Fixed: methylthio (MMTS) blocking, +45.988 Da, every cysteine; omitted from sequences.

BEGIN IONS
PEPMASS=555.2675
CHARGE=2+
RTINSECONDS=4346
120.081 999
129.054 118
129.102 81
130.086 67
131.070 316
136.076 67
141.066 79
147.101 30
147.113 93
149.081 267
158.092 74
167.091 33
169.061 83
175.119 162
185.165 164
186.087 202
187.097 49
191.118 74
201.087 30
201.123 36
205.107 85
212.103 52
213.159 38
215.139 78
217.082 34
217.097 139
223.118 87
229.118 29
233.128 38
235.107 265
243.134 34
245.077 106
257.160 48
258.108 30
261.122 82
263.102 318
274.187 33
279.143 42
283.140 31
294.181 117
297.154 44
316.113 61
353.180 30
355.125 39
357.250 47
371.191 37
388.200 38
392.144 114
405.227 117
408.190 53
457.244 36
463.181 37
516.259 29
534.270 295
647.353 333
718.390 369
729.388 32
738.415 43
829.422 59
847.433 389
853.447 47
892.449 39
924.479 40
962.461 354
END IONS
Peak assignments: 120.08 imm(F), 158.09 y1-NH3, 175.12 y1, 201.09 internal EA, 215.14 internal IE-CO, 217.08 internal DE-CO, 235.11 a2, 243.13 internal IE, 245.08 internal DE, 257.16 y2-NH3, 263.10 b2, 274.19 y2, 316.11 internal DEA, 388.20 y3-NH3, 392.14 b3, 405.23 y3, 463.18 b4, 516.26 y4-H2O, 534.27 y4, 647.35 y5, 718.39 y6, 829.42 y7-H2O, 847.43 y7, 962.46 y8
Top candidate: FDEAIEMVR [99%]
PTMs: none
Elemental formula: C48H76N12O16S
Theoretical neutral mass: 1108.5223 Da
Mass error: -1.7 ppm
Explained intensity: 59%
Bonds covered: 8 of 8
Protein's organism: Marchantia polymorpha
Residues whose order the peaks leave open: none

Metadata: The analysed material came from Marchantia polymorpha. Proteins were subjected to digestion with trypsin. Precursors were fragmented using HCD; instrument: Orbitrap Exploris 480.